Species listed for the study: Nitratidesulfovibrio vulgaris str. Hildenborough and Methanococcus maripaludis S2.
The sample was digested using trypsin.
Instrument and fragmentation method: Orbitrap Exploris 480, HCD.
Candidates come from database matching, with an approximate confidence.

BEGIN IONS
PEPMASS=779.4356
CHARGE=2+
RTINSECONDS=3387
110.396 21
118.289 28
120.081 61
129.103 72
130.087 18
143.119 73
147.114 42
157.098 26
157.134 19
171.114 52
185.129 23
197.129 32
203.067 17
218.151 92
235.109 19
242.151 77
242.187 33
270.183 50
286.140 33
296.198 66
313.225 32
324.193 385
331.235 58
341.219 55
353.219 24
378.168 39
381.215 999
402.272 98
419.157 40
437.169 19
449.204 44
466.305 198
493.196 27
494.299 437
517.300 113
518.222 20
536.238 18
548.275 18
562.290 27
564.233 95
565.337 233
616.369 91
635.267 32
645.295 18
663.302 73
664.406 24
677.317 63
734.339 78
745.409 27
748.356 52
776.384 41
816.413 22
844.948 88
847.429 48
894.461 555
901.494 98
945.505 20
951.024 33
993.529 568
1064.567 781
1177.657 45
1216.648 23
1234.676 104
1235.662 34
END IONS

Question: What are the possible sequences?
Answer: {"[Gln->pyro-Glu]-QIVGLAVDYVDAIAK": 0.99}

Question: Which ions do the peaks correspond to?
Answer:
* 129.10 = y1-H2O
* 130.09 = y1-NH3
* 143.12 = internal GL-CO
* 147.11 = y1
* 157.10 = internal VG
* 157.13 = internal LA-CO
* 171.11 = internal GL
* 185.13 = internal LA
* 197.13 = a2
* 218.15 = y2
* 242.15 = internal GLA
* 270.18 = internal IVG
* 286.14 = internal AVD
* 296.20 = a3
* 313.23 = y3-H2O
* 324.19 = b3
* 331.24 = y3
* 341.22 = internal VGLA
* 353.22 = a4
* 378.17 = internal VDY
* 381.22 = b4
* 402.27 = y4
* 449.20 = internal AVDY
* 466.31 = a5
* 493.20 = internal DYVD
* 494.30 = b5
* 517.30 = y5
* 565.34 = b6
* 616.37 = y6
* 664.41 = b7
* 894.46 = y8
* 993.53 = y9
* 1064.57 = y10
* 1177.66 = y11
* 1234.68 = y12
Looks chimeric with: SDFSVIGTWKDDIKIDAEAVK/3 at m/z 779.74, with b2 203.07, b4 437.17, b5 536.24, y7 745.41, y11 1216.65